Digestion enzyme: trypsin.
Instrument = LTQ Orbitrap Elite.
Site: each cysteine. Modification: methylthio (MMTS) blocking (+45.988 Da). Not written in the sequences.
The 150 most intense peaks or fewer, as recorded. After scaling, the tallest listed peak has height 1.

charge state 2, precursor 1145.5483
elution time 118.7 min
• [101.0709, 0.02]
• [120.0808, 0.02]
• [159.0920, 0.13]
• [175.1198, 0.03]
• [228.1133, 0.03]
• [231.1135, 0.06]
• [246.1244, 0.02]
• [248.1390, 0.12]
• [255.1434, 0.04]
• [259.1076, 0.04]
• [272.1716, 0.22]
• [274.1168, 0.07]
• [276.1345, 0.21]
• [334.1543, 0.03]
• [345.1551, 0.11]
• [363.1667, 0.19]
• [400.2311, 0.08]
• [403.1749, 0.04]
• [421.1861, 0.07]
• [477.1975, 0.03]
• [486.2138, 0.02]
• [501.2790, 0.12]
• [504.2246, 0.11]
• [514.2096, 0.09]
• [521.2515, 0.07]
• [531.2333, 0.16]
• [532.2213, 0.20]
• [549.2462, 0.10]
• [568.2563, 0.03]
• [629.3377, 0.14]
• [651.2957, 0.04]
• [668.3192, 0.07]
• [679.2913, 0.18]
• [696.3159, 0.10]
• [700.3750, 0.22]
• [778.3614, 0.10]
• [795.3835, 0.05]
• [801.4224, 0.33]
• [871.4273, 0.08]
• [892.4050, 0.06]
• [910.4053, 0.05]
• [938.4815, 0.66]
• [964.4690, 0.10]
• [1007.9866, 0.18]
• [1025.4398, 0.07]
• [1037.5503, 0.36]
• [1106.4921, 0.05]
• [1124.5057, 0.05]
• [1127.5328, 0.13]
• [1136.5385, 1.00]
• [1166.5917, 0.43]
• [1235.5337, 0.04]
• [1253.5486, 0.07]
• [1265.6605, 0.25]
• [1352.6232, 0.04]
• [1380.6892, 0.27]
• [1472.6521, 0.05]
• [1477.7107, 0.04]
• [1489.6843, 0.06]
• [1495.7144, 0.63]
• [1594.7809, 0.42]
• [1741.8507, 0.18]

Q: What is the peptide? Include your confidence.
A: QFSWFVDDVEVHTAQTQPR [0.99]

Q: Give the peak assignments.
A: [(101.0709, "a_1"), (120.0808, "immonium F"), (159.0920, "immonium W"), (175.1198, "y_1"), (246.1244, "int(SW-CO)"), (248.1390, "a_2"), (255.1434, "y_2-NH3"), (259.1076, "b_2-NH3"), (272.1716, "y_2"), (274.1168, "int(SW)"), (276.1345, "b_2"), (334.1543, "int(WF)"), (345.1551, "b_3-H2O"), (363.1667, "b_3"), (400.2311, "y_3"), (403.1749, "int(FSW-H2O)"), (421.1861, "int(FSW)"), (477.1975, "int(FVDD)"), (501.2790, "y_4"), (521.2515, "a_4"), (531.2333, "b_4-H2O"), (532.2213, "b_4-NH3"), (549.2462, "b_4"), (568.2563, "int(FSWF)"), (629.3377, "y_5"), (668.3192, "a_5"), (679.2913, "b_5-NH3"), (696.3159, "b_5"), (700.3750, "y_6"), (778.3614, "b_6-NH3"), (795.3835, "b_6"), (801.4224, "y_7"), (871.4273, "y_15^2"), (892.4050, "b_7-H2O"), (910.4053, "b_7"), (938.4815, "y_8"), (964.4690, "y_16^2"), (1007.9866, "y_17^2"), (1025.4398, "b_8"), (1037.5503, "y_9"), (1106.4921, "b_9-H2O"), (1124.5057, "b_9"), (1136.5385, "prec-H2O^2"), (1166.5917, "y_10"), (1235.5337, "b_10-H2O"), (1253.5486, "b_10"), (1265.6605, "y_11"), (1352.6232, "b_11"), (1380.6892, "y_12"), (1472.6521, "b_12-NH3"), (1477.7107, "y_13-H2O"), (1489.6843, "b_12"), (1495.7144, "y_13"), (1594.7809, "y_14"), (1741.8507, "y_15")]